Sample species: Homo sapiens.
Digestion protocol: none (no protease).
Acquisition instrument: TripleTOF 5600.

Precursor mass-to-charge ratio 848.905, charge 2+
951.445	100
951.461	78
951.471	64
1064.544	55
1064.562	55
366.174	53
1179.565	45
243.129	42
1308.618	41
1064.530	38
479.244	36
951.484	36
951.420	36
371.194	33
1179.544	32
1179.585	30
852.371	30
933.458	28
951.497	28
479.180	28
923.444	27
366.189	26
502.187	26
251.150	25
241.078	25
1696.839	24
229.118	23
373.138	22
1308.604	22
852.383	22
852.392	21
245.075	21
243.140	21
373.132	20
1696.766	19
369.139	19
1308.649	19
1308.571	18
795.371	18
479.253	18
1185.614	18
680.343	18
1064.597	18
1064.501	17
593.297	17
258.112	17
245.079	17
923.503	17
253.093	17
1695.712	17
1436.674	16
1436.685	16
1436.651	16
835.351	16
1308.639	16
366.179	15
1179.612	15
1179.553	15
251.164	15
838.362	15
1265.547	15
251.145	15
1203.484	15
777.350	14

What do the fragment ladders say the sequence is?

Precursor m/z 848.905 at 2+ works out to 1695.795 Da neutral mass.

b ions in order from the N-terminus, measured from a proton (1.007):
b2 251.150: +250.143 = possibly H + L/I (order not shown)
b3 366.179: +115.029 = D
b4 479.253: +113.074 = L/I
b5 593.297: +114.044 = N
b6 680.343: +87.046 = S
b7 795.371: +115.028 = D
b8 852.383: +57.012 = G
b9 951.461: +99.078 = V
b10 1064.544: +113.083 = L/I
b11 1179.565: +115.021 = D
b12 1308.604: +129.039 = E
b13 1436.674: +128.070 = Q
Final b -> MH+ less water: 242.12 = possibly E + L/I, or K + N, or N + Q (order not shown)

Combined: <gap 250.143>DLNSDGVLDEQ<gap 242.12>. These steps give only the mass of each gap. Each L may be isoleucine.

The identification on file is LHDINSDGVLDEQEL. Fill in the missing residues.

The gap of 250.143 is LH, calculated 250.143.
The gap of 242.12 is EL, calculated 242.127.
Whole peptide: calculated 1695.795 Da, measured 1695.795.

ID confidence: 99%
Ion assignments:
243.129 → y2-H2O
251.150 → b2
366.179 → b3
371.194 → y3-H2O
373.138 → internal DEQ
479.253 → b4
502.187 → internal DEQE
593.297 → b5
680.343 → b6
777.350 → b7-H2O
795.371 → b7
835.351 → b8-NH3
852.383 → b8
933.458 → b9-H2O
951.461 → b9
1064.544 → b10
1179.565 → b11
1308.604 → b12
1436.674 → b13